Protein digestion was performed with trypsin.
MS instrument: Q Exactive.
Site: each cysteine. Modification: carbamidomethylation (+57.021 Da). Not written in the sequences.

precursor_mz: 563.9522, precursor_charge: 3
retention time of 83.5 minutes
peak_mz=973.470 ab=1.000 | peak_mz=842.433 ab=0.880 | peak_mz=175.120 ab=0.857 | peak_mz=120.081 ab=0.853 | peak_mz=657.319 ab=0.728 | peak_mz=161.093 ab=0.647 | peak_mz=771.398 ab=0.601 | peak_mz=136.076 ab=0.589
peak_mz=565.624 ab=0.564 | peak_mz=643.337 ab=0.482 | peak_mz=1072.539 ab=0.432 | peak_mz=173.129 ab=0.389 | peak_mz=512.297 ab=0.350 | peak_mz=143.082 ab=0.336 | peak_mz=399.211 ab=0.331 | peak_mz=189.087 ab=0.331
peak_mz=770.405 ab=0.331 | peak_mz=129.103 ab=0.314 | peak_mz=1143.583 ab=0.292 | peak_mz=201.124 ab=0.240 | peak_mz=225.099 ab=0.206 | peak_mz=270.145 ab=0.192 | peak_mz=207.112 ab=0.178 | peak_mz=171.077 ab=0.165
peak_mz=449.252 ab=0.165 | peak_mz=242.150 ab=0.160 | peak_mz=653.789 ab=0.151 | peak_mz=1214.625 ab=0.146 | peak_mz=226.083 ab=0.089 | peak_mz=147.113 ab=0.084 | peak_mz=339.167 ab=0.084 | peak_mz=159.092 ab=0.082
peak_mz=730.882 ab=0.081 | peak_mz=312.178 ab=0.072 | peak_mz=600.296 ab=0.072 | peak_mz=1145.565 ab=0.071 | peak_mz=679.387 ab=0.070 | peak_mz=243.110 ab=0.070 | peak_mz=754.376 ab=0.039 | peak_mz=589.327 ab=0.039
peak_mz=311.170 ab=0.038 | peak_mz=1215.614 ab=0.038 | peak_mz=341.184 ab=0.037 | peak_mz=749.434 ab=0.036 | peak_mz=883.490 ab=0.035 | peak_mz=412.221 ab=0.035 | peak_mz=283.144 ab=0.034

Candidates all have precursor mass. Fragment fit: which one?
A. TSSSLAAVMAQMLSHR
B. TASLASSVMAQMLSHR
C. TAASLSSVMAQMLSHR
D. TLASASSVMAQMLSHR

Option A: TSSSLAAVMAQMLSHR. Looking at matched b and y ions, we get 12 for A, 9 for B, 9 for C and 9 for D.

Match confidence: confident
Ion assignments:
175.12: y1
312.18: y2
399.21: y3
512.30: y4
643.34: y5
771.40: y6
842.43: y7
973.47: y8
1072.54: y9
1143.58: y10
1214.63: y11
189.09: b2
754.38: y6-17
171.08: b2-18
600.30: b7-18
161.09: a2
143.08: internal-AA
173.13: internal-SL-28
201.12: internal-SL
225.10: internal-SH
242.15: internal-AAV